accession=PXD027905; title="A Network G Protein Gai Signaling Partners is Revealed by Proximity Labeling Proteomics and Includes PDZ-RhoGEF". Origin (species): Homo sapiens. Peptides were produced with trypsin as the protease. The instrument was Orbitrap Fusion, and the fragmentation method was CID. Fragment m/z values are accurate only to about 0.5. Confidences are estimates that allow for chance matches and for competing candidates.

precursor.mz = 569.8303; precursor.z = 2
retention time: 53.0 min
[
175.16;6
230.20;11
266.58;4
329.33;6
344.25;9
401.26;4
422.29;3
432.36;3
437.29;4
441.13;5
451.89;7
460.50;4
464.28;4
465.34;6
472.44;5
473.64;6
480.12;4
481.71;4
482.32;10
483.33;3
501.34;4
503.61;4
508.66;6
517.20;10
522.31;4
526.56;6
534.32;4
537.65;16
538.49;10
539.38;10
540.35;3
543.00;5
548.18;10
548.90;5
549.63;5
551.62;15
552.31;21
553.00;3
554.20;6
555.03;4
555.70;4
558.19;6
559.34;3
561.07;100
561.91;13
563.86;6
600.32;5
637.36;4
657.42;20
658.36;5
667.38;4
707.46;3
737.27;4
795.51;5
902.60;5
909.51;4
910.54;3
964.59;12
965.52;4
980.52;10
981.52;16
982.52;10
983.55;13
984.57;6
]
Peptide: [+229.1629]-NQQGPPLR
Estimated probability: 99%
Close rivals: -
Modified residues: a TMT 6/10/11-plex tag on the N-terminus; Elemental formula: C46[13C]4H84N15[15N]O14; Matched intensity: 40%; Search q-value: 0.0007; Species: Homo sapiens; Neutral mass: 1137.646 Da; Order not shown by the fragments: P5-L7
Fragment annotation: prec-H2O 2+ (561.07), b4 (657.42), b7 (964.59), y5 (539.38), y4 (482.32), b1 (344.25), y1 (175.16), y4-NH3 (465.34), b2 (472.44), b3 (600.32), y7 (795.51), b4 isotope (658.36), y6 (667.38), b7 isotope (965.52), y5-NH3 (522.31), y4 isotope (483.33), y5 isotope (540.35)